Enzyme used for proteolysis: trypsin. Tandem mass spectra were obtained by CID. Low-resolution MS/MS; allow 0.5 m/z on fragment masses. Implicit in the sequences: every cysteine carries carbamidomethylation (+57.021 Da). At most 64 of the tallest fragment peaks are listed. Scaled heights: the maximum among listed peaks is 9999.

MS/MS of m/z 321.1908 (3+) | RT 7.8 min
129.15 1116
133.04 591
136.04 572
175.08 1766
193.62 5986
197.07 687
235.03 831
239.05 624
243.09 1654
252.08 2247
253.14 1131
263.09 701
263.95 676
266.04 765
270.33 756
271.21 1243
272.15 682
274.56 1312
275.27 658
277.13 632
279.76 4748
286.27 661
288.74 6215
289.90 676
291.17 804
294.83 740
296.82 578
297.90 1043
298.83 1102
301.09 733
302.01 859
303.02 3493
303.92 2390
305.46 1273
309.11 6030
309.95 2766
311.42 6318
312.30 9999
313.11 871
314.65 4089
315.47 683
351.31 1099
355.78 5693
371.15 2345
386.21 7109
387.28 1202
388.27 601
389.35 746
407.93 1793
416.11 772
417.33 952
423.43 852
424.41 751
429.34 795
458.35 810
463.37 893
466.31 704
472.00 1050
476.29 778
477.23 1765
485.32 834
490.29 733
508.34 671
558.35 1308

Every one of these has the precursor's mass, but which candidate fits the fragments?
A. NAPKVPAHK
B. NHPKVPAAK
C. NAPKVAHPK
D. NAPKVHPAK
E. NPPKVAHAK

Candidate B, NHPKVPAAK. In terms of matched b and y ions, the counts are 4 for A, 12 for B, 4 for C, 4 for D and 5 for E.

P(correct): 99%
Assigned peaks:
175.08,b3++
193.62,y4++
243.09,y5++
252.08,b2
279.76,b5-H2O++
288.74,b5++
355.78,y7++
386.21,y4
387.28,y4 isotope
477.23,b4
485.32,y5